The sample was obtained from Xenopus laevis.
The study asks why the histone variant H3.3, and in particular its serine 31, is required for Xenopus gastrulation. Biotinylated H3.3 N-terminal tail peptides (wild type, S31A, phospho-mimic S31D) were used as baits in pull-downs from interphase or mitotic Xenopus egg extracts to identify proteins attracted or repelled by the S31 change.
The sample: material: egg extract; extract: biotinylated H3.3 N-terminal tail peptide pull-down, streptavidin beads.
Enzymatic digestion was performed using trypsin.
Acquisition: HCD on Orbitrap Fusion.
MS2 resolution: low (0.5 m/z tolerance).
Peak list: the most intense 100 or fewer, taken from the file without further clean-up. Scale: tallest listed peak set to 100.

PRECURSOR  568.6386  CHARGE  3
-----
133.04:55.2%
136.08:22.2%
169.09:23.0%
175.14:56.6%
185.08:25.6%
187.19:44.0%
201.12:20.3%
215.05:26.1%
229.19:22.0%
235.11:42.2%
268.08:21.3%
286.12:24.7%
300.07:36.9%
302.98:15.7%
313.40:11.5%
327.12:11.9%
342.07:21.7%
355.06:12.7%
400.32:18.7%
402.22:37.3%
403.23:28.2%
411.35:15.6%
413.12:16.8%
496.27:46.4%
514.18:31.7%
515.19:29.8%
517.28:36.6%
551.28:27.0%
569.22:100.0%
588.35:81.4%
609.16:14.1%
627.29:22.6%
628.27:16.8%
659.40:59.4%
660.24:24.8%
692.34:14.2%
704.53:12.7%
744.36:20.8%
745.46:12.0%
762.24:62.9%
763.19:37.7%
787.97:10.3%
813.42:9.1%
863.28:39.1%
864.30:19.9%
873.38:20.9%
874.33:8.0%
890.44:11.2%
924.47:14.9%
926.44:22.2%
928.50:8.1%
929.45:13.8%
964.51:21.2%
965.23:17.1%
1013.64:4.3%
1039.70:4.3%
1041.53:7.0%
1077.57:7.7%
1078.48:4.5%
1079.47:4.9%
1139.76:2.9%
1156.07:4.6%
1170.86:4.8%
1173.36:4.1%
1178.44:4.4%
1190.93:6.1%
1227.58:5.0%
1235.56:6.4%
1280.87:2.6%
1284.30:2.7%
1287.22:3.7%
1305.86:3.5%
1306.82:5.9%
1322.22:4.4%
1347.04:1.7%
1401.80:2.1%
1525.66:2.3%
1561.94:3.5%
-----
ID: LTAIDILTTCAADVQR, 0.99
Formula: C72H126N20O25S; Theoretical neutral mass: 1702.8924 Da; Mass error: +0.9 ppm; Intensity explained: 50%; Measured neutral mass: 1702.894 Da
Identified fragments:
175.14 → y1
302.98 → y2
402.22 → y3
517.28 → y4
588.35 → y5
659.40 → y6
762.24 → y7
863.28 → y8
964.51 → y9
1077.57 → y10
215.05 → b2
286.12 → b3
514.18 → b5
627.29 → b6
1401.80 → b14
744.36 → y7-H2O
268.08 → b3-H2O
496.27 → b5-H2O
609.16 → b6-H2O
924.47 → b9-H2O
692.34 → b14-H2O++
187.19 → a2
660.24 → y6 M+1
763.19 → y7 M+1
864.30 → y8 M+1
1078.48 → y10 M+1